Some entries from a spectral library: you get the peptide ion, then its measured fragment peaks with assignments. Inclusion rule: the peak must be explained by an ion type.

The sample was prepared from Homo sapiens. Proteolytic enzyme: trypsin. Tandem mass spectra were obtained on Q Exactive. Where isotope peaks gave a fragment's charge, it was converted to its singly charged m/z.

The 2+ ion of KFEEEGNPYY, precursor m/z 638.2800
182.080 1360 (y1+); 233.128 2333 (int(PY-CO)); 259.093 239 (int(EE)); 261.122 1158 (int(PY)); 345.144 256 (y2+); 417.684 283 (b7++)
442.197 761 (y3+); 663.293 359 (b5+); 817.337 3767 (b7-NH3+); 834.361 9999 (b7+); 1094.475 1007 (b9+)
Estimated confidence: 99%

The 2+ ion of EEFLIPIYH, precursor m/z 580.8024
156.076 3181 (y1+); 183.148 895 (int(IP-CO)); 199.180 751 (int(LI-CO)); 211.143 1538 (int(IP)); 227.173 454 (int(LI)); 231.096 2344 (a2+)
233.164 1001 (int(FL-CO)); 241.080 918 (b2-H2O+); 259.091 2556 (b2+); 261.159 992 (int(FL)); 277.118 260 (int(EF)); 301.129 893 (y2-H2O+)
319.139 5678 (y2+); 374.205 1538 (int(PIY)); 388.149 2622 (b3-H2O+); 406.160 1788 (b3+); 432.224 749 (y3+); 487.289 431 (int(IPIY))
501.235 1001 (b4-H2O+); 511.267 301 (y4-H2O+); 519.244 440 (b4+); 529.276 9999 (y4+); 642.361 2433 (y5+); 755.445 443 (y6+)
902.514 370 (y7+)
Estimated confidence: 99%